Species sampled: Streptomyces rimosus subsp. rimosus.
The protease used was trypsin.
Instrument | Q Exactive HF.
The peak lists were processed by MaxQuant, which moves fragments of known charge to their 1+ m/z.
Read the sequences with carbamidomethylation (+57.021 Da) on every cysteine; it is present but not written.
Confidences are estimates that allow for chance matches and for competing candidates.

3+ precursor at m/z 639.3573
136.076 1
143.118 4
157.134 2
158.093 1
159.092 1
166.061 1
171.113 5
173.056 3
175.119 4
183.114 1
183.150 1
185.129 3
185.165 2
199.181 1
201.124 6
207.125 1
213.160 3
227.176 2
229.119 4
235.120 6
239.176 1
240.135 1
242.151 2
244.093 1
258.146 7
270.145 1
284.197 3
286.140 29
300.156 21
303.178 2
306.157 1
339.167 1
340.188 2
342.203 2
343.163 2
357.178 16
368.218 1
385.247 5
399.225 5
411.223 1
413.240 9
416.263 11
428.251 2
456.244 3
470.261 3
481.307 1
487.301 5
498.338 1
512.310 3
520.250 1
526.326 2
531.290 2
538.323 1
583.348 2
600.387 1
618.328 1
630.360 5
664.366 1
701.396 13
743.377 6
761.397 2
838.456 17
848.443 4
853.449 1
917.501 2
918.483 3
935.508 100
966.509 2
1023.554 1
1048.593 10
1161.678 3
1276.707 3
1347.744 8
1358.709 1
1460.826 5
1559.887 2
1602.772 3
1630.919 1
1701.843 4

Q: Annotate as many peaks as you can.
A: y1 (175.119), y3 (416.263), y4 (531.290), y5 (630.360), y6 (701.396), y7 (838.456), y8 (935.508), y9 (1048.593), y10 (1161.678), y11 (1276.707), y12 (1347.744), y13 (1460.826), y14 (1559.887), y15 (1630.919), b2 (173.056), b3 (286.140), b4 (357.178), b5 (456.244), y1-NH3 (158.093), y7-NH3++ (411.223), y8-H2O (917.501), y8-NH3 (918.483), b4-H2O (339.167), a3 (258.146), a5 (428.251), GL-CO internal (143.118), LA-CO internal (157.134), GL internal (171.113), LA internal (185.129), VL-CO internal (185.165), LL-CO internal (199.181), DL-CO internal (201.124), PH-CO internal (207.125), VL internal (213.160), LL internal (227.176), DL internal (229.119), PH internal (235.120), QL internal (242.151), DQ internal (244.093), LAV internal (284.197), LAD internal (300.156), PHA internal (306.157), DLL internal (342.203), VDQ internal (343.163), VLAD internal (399.225), LADL internal (413.240), PHAVD internal (520.250)

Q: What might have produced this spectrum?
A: DGLAVLADLLPHAVDQLR 0.99

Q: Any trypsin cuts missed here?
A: Missed sites: 0.

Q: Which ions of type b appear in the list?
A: b2, b3, b4 and b5.